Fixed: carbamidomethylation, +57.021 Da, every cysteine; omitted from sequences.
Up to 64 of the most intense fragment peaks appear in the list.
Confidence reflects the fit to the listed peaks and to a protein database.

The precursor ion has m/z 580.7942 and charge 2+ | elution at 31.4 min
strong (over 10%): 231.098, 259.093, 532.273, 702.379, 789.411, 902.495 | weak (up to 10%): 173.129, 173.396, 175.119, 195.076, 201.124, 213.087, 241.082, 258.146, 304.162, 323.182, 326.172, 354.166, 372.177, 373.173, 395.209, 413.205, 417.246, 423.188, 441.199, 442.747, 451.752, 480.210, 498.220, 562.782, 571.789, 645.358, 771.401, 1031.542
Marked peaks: y1 = 175.12 | y2 = 304.16 | y3 = 417.25 | y4 = 532.27 | y5 = 645.36 | y5(2+) = 323.18 | y6 = 702.38 | y7 = 789.41 | y7(2+) = 395.21 | y8 = 902.50 | y8(2+) = 451.75 | y9 = 1031.54 | b2 = 259.09 | b3 = 372.18 | y7-H2O = 771.40 | y8-H2O(2+) = 442.75 | b2-H2O = 241.08 | b3-H2O = 354.17 | b4-H2O = 441.20 | b5-H2O = 498.22 | a2 = 231.10 | precursor-H2O(2+) = 571.79 | IS-CO internal = 173.13 | IS internal = 201.12 | ISG internal = 258.15 | SGLD internal = 373.17
Shortlist:
1. EEISGLDLER - firm
Formula: C48H81N13O20
Mass error: +1.5 ppm
Intensity explained: 93%
Bond coverage: 9 of 9
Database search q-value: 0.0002
From protein: Cell wall synthesis protein Wag31 (FEAC_18950, A0A0D8FTG4)
Protein's organism: Ferrimicrobium acidiphilum

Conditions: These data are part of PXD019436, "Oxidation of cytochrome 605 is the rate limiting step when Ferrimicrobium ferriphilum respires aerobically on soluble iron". The specimen is from Ferrimicrobium acidiphilum DSM 19497. Digested with trypsin. Recorded with HCD fragmentation (instrument: Orbitrap Fusion).